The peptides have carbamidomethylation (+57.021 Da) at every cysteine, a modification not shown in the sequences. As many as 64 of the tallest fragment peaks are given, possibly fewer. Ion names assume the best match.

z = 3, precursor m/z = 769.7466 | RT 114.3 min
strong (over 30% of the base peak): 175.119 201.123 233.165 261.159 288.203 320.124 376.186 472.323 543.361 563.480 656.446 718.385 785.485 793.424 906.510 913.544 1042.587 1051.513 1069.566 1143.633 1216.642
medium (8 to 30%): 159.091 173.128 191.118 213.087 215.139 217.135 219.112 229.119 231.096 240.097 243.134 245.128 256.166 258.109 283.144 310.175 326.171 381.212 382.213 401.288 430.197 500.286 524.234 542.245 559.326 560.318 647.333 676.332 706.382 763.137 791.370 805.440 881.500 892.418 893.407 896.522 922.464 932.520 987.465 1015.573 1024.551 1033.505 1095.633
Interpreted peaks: y1 +R (175.12), y2 +L (288.20), y3 +I (401.29), y4 +A (472.32), y5 +A (543.36), y6 +L (656.45), y7 +E (785.49), y8 +Q (913.54), y9 +E (1042.59), y10 +T (1143.63), b2 +LF (261.16), b3 +D (376.19), b9 (1051.51), y8-NH3 (896.52), b9-H2O (1033.51), a2 (233.17), internal-DL-CO (201.12), internal-TE-H2O (213.09), internal-IT (215.14), internal-DL (229.12), internal-TE (231.10), internal-EQ-H2O (240.10), internal-EL (243.13), internal-LAA (256.17), internal-EQ (258.11), internal-DGF (320.12)
Suggested sequence: LFDLDKDGFITEQELAAILR
Probability correct: 0.99
Modified residues: none
Molecular formula: C105H167N25O33
Monoisotopic mass: 2306.2158 Da
Error: +0.9 ppm
Bond coverage: 13 of 19
Neutral mass: 2306.218 Da
Order not fixed by the main ion series: L1-F2, L4-F9

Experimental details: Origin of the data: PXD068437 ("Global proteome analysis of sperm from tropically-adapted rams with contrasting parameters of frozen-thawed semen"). Material from Ovis aries was analysed. The digestion used trypsin. MS used: Q Exactive Plus.